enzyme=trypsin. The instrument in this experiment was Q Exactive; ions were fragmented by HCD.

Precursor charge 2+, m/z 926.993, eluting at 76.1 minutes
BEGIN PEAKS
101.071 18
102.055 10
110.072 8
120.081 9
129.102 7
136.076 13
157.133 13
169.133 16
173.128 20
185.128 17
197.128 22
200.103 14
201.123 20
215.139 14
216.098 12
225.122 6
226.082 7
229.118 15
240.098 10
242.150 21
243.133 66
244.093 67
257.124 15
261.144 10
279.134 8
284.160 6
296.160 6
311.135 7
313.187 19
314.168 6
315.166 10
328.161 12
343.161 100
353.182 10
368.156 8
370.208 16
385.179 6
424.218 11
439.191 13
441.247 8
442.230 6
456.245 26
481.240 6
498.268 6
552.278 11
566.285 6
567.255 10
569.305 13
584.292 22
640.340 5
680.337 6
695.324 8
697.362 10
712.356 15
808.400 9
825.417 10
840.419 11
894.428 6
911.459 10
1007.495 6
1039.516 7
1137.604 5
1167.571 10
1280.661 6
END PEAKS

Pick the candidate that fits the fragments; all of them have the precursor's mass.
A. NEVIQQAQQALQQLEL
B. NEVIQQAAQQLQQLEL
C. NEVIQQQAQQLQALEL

C, peptide NEVIQQQAQQLQALEL.

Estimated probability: 0.99
Peak identities: 261.144: y2+ +EL, 244.093: b2+ +NE, 343.161: b3+ +V, 456.245: b4+ +I, 712.356: b6+ +QQ, 840.419: b7+ +Q, 911.459: b8+ +A, 1039.516: b9+ +Q, 1167.571: b10+ +Q, 1280.661: b11+ +L, 243.133: y2-H2O+, 226.082: b2-H2O+, 894.428: b8-NH3+, 216.098: a2+, 315.166: a3+, 157.133: int AL-CO, 185.128: int AL, 200.103: int QA, 201.123: int EV-CO, 229.118: int EV, 242.150: int IQ, 257.124: int QQ, 313.187: int LQA, 328.161: int QQA, 370.208: int IQQ, 441.247: int AQQL, 442.230: int QALE, 498.268: int IQQQ, 101.071: immonium Q, 102.055: immonium E